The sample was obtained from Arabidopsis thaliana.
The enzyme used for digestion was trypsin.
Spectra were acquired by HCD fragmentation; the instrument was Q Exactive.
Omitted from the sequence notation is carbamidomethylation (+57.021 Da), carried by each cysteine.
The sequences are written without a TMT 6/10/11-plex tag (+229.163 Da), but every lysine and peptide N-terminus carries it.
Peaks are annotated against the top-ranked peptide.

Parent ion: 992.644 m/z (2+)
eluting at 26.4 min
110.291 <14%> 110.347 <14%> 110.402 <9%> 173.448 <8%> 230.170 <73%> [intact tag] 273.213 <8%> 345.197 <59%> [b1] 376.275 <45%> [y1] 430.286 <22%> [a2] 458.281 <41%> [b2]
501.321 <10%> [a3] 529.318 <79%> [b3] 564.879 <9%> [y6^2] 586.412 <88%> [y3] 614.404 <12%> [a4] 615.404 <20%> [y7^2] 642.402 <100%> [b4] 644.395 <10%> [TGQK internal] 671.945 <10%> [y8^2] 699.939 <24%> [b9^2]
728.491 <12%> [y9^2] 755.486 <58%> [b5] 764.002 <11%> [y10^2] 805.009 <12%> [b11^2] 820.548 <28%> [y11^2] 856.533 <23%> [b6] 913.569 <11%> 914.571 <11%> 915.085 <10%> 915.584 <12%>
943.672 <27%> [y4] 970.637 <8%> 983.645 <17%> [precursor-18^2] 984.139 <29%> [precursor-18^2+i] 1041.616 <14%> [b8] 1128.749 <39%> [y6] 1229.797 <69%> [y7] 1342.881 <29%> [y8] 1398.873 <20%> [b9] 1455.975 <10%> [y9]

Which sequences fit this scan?
- DIALITGQKPIK: 0.99

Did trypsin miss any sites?
No missed sites.

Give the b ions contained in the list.
b1, b2, b3, b4, b5, b6, b8, b9 and b11.

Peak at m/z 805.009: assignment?
At m/z 805.009 the ion is b11^2, which denotes the first 11 residues (DIALITGQKPI), charge 2+.